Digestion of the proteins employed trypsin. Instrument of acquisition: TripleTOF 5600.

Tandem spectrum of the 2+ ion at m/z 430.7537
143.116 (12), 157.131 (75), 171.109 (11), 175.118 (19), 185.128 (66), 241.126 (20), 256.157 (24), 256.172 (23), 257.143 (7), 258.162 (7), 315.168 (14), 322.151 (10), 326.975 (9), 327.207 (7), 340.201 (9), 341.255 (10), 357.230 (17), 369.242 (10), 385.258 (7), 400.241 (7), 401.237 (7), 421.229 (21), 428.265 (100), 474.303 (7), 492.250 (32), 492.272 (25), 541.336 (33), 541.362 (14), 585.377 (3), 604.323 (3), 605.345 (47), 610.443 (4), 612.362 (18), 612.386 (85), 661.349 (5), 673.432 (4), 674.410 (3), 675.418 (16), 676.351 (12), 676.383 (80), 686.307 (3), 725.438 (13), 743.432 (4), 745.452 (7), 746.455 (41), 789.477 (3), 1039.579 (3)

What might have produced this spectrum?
{"ALAIAVM(ox)R": "99%"}

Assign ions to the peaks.
a2 at 157.13; y1 at 175.12; b2 at 185.13; b3 at 256.17; y2 at 322.15; a4 at 341.26; y3-CH4SO at 357.23; b4 at 369.24; y3 at 421.23; y4-CH4SO at 428.27; y4 at 492.25; y5 at 605.35; y6-CH4SO at 612.39; y6 at 676.38; y7 at 789.48

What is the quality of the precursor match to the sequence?
theoretical_mz=430.7548; error=-2.5 ppm.